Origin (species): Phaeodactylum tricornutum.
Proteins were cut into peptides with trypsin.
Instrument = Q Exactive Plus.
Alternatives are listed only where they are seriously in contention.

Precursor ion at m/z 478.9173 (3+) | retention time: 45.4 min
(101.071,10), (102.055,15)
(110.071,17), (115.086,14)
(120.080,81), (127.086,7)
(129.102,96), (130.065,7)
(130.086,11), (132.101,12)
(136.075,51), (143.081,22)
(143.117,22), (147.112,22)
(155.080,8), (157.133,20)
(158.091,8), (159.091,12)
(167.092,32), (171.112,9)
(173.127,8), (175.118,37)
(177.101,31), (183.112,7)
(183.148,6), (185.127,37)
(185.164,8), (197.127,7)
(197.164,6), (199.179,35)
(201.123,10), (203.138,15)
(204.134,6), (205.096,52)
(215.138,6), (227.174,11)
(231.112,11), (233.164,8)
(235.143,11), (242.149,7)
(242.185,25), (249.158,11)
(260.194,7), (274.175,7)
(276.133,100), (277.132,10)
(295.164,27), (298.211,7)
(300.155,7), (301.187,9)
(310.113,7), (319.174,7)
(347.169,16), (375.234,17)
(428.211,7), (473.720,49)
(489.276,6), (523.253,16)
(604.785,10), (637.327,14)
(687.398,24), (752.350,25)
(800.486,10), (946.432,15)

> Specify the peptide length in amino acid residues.
11 residues.

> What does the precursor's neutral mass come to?
A neutral mass of 1433.730 Da follows from (m/z − 1.00728) × 3.

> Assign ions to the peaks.
y(1) 175.12 | y(3) 375.23 | y(5) 637.33 | y(6) 752.35 | y(7) 946.43 | y(7) 2+ 473.72 | y(8) 2+ 523.25 | y(9) 2+ 604.79 | b(2) 227.17 | y(1)-NH3 158.09 | a(2) 199.18 | imm H 110.07 | imm F 120.08 | imm Y 136.08

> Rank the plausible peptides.
LLYVH[+57.0215]DFDVTR
Reliability: 0.90